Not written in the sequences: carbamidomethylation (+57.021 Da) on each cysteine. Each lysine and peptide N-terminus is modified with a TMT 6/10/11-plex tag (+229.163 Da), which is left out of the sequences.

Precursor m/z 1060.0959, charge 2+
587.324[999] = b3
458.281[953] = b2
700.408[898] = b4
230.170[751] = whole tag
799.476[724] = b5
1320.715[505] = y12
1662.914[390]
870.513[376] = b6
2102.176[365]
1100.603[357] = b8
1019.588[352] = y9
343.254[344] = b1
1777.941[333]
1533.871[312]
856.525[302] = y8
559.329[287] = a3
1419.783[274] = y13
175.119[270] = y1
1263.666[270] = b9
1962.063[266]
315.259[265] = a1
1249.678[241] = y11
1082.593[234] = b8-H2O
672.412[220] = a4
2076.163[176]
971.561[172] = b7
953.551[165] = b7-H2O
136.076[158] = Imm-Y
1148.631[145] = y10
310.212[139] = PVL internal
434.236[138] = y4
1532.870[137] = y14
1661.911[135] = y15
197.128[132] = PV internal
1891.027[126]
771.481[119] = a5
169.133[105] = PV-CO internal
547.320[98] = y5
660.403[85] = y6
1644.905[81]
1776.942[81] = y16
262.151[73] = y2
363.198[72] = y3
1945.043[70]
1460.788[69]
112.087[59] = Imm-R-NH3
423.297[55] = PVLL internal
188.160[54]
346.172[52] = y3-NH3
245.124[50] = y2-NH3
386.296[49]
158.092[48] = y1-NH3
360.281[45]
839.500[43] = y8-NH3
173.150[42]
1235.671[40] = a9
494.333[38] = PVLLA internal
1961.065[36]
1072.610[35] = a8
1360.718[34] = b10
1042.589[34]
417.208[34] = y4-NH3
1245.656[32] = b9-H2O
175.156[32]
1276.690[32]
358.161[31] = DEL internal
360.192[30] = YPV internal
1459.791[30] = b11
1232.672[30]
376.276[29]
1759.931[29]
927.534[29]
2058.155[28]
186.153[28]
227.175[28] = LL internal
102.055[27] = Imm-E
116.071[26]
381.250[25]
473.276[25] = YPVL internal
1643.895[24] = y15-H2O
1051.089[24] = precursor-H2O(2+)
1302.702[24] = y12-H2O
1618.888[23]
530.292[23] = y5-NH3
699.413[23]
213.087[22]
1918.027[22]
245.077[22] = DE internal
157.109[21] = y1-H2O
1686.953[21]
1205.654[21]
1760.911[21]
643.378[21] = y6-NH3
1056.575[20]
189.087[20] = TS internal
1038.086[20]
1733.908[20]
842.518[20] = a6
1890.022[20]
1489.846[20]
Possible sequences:
1. LDELVATEYPVLLATSR - 0.99
Calculated monoisotopic mass: 2118.1775 Da | Precursor mass error: -0.1 ppm | Share of listed intensity explained: 79% | Bond coverage: 16 of 16 | Neutral mass: 2118.177 Da

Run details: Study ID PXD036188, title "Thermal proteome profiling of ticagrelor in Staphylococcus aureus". The material is from Staphylococcus aureus. Conditions of this sample: tmt mix: ticagrelor doses and temperatures (2D thermal proteome profiling). Enzyme: trypsin. The measurements were made on Q Exactive.